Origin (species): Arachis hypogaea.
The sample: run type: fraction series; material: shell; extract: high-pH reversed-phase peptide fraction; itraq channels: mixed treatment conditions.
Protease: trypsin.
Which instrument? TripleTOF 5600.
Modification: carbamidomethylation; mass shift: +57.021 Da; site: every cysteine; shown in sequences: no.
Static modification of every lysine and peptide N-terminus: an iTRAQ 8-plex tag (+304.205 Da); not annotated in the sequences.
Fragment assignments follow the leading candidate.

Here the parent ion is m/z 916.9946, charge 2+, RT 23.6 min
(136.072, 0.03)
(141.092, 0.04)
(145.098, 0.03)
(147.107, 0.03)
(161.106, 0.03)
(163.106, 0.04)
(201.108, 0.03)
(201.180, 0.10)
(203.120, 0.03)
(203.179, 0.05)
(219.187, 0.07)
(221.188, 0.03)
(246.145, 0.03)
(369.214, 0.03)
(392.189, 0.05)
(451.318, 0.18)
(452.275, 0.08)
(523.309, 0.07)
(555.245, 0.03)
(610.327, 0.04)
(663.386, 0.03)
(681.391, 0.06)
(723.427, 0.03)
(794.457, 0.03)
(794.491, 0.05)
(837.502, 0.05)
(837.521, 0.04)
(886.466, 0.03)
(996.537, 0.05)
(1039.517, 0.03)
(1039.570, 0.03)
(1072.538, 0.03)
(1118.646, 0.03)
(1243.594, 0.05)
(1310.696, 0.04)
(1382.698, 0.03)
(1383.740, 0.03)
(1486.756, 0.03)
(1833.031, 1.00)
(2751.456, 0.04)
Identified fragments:
- 451.32: y1
- 837.50: y5
- 1039.57: y7
- 1310.70: y10
- 452.28: b1
- 523.31: b2
- 681.39: b4
- 794.46: b5
- 996.54: b7
- 1382.70: b11
- 663.39: b4-H2O
Possible sequences:
* FASAISDSGEIK | 99%
Error: -21.5 ppm; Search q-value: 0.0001; Measured neutral mass: 1831.975 Da; Residues whose order the peaks leave open: S3-A4, S6-D7, S8-I11